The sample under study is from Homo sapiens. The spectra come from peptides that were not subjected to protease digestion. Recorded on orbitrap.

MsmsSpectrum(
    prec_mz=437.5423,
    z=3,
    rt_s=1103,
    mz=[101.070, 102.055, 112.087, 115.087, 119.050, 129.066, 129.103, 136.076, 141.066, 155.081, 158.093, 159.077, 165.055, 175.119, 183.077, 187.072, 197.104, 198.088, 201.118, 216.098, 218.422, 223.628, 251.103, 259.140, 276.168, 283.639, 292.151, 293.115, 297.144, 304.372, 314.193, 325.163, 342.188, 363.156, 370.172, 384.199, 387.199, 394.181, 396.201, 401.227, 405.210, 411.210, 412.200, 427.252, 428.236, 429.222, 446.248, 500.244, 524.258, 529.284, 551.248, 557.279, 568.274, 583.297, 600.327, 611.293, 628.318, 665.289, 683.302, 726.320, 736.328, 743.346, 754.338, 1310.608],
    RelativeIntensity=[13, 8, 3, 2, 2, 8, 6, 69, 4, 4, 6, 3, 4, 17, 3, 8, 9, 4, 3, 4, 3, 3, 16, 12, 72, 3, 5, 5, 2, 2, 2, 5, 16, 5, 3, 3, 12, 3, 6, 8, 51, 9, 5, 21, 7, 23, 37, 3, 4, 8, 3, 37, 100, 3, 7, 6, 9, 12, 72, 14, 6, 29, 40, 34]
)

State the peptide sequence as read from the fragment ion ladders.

For the precursor at m/z 437.5423 in charge state 3+, the neutral mass is 1309.605 Da.

The y series goes from the C-terminus, and its starting value is water plus a proton (19.018):
y1 175.119: +156.101 = R
y2 276.168: +101.049 = T
y3 405.210: +129.042 = E
y4 568.274: +163.064 = Y
y5 683.302: +115.028 = D
y6 754.338: +71.036 = A
Remaining mass between the last y ion and MH+: 556.27 = residues left unassigned

b ladder as read from the N-terminus, with a proton (1.007) as the base:
b? 342.188: +341.181 = residues left unassigned
b? 429.222: +87.034 = S
b? 557.279: +128.057 = Q
b? 628.318: +71.039 = A
b? 743.346: +115.028 = D

That gives {341.181}SQADYETR; these steps do not settle the rest.

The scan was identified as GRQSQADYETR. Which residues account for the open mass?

341.181: GRQ, 341.181 by calculation
Peptide mass: 1309.601 Da (calculated).

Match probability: 0.99
Assigned peaks: 101.070 is imm Q | 102.055 is imm E | 112.087 is imm R-NH3 | 136.076 is imm Y | 158.093 is y1-NH3 | 159.077 is internal AD-CO | 175.119 is y1 | 187.072 is internal AD | 197.104 is b2-NH3 | 198.088 is internal QS-H2O | 216.098 is internal QS | 259.140 is y2-NH3 | 276.168 is y2 | 293.115 is internal YE | 314.193 is a3 | 325.163 is b3-NH3 | 342.188 is b3 | 387.199 is y3-H2O | 401.227 is a4 | 405.210 is y3 | 411.210 is b4-H2O | 412.200 is b4-NH3 | 429.222 is b4 | 529.284 is a5 | 551.248 is y4-NH3 | 557.279 is b5 | 568.274 is y4 | 600.327 is a6 | 611.293 is b6-NH3 | 628.318 is b6 | 665.289 is y5-H2O | 683.302 is y5 | 726.320 is b7-NH3 | 736.328 is y6-H2O | 743.346 is b7 | 754.338 is y6 | 1310.608 is prec